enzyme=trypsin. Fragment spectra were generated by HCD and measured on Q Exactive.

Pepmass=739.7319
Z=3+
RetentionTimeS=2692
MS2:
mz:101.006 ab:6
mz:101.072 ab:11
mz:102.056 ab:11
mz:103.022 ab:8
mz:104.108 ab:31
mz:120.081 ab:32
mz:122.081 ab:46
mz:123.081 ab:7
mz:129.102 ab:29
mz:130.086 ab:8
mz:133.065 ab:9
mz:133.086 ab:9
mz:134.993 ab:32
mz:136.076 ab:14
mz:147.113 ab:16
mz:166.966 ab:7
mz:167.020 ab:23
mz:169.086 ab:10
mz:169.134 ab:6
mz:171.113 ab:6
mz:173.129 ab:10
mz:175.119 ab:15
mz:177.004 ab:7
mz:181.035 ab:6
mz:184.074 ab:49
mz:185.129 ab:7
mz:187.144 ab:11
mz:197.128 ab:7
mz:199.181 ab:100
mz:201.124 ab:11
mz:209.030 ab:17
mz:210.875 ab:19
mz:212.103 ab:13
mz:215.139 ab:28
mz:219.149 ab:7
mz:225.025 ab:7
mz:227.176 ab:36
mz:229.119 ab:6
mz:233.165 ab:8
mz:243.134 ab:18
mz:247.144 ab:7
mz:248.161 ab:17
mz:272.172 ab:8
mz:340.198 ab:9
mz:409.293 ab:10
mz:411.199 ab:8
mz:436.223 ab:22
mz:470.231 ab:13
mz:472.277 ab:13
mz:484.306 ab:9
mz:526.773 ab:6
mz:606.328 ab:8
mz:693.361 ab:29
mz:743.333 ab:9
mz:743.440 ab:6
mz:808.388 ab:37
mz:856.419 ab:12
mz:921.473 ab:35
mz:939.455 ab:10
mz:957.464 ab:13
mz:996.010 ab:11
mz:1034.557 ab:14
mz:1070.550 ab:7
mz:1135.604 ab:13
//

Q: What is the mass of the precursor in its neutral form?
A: Computed: 2216.174 Da. Method: (m/z − 1.00728) × 3.

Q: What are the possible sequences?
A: IIPNKSDNSLTIIDSGIGMTK [0.99]

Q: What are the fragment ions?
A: 129.10 -> y(1)-H2O | 130.09 -> y(1)-NH3 | 147.11 -> y(1) | 199.18 -> a(2) | 227.18 -> b(2) | 248.16 -> y(2) | 340.20 -> int PNK | 436.22 -> y(4) | 606.33 -> y(6) | 693.36 -> y(7) | 808.39 -> y(8) | 921.47 -> y(9) | 996.01 -> y(19)++ | 1034.56 -> y(10) | 1135.60 -> y(11)

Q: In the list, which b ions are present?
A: b2.

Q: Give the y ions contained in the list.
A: y1, y2, y4, y6, y7, y8, y9, y10, y11 and y19.